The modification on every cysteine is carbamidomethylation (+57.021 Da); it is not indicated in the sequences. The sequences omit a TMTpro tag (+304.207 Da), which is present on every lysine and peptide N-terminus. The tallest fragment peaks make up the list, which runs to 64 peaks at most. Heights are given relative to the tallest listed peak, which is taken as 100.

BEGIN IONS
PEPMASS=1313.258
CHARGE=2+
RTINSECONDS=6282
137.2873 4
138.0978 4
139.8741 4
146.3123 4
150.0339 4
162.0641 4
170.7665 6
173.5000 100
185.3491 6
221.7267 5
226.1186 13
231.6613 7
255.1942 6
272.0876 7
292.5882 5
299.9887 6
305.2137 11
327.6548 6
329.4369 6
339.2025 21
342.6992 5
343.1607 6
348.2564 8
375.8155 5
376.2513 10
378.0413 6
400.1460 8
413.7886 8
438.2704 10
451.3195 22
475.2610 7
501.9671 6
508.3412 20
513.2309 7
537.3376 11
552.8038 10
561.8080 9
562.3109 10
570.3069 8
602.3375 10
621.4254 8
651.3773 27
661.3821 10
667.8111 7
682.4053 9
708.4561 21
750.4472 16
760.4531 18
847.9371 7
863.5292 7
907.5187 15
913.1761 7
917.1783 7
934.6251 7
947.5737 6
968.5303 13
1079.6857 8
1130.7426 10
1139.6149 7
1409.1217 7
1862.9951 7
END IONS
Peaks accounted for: 451.32 [y1], 508.34 [y2], 621.43 [y3], 708.46 [y4], 934.63 [y6], 1130.74 [y8], 376.25 [b1], 651.38 [b3], 750.45 [b4], 863.53 [b5], 1139.61 [b7], 348.26 [a1], 305.21 [intact tag]
Leading candidate: AFQVLM(ox)ELENPVLISLGK (prob. 0.99)
Modified residues: oxidation on M6
Theoretical neutral mass: 2624.5108 Da
Intensity explained: 27%
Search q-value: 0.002
Observed mass: 2624.501 Da
Order taken from the database: F2-Q3, M6-E7, L8-N10, P11-V12

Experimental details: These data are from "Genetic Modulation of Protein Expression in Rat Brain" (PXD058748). Derived from Rattus norvegicus. Conditions of this sample: material: whole brain. enzyme=trypsin. Data were collected with HCD fragmentation on Orbitrap Fusion.